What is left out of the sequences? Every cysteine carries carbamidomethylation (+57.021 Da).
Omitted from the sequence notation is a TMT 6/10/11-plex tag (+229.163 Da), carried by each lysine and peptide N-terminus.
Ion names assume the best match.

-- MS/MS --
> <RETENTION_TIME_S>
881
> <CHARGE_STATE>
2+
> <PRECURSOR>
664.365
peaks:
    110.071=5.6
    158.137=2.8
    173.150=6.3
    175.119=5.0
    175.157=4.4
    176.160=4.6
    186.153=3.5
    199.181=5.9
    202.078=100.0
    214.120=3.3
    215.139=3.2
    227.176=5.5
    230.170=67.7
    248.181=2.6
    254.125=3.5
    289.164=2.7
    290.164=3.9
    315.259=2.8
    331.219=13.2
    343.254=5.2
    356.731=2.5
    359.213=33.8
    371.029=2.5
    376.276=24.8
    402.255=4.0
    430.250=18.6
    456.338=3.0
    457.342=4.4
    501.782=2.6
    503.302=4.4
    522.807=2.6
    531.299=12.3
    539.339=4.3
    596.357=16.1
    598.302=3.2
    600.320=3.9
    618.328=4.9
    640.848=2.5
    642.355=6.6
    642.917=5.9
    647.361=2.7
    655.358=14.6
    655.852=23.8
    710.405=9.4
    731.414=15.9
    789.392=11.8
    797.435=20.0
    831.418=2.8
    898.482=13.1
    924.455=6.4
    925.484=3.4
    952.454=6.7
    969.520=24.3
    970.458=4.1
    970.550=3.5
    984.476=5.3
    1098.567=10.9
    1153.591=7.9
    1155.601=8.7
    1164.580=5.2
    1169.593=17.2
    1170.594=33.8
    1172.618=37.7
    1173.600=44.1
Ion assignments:
y1 376.276
y2 539.339
y3 596.357
y4 710.405
y5 797.435
y6 898.482
y7 969.520
b1 359.213
b2 430.250
b3 531.299
b4 618.328
b6 789.392
b7 952.454
b4-H2O 600.320
a1 331.219
a2 402.255
a3 503.302
precursor-H2O++ 655.358
precursor-NH3++ 655.852
tag ion 230.170
ID: EATSNGYK
Probability: 0.99
Mods: only the fixed ones | Theoretical neutral mass: 1326.7185 Da | Bond coverage: 7 of 7 | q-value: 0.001 | Neutral mass: 1326.715 Da

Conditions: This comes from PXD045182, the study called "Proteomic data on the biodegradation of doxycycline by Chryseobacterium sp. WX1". The sample material stems from Chryseobacterium sp. P567. Conditions of this sample: strain: WX1; material: cells; time: 24 h; medium: doxycycline degradation medium. Digestion of the proteins employed trypsin. Which instrument and fragmentation? Orbitrap Exploris 480 and HCD.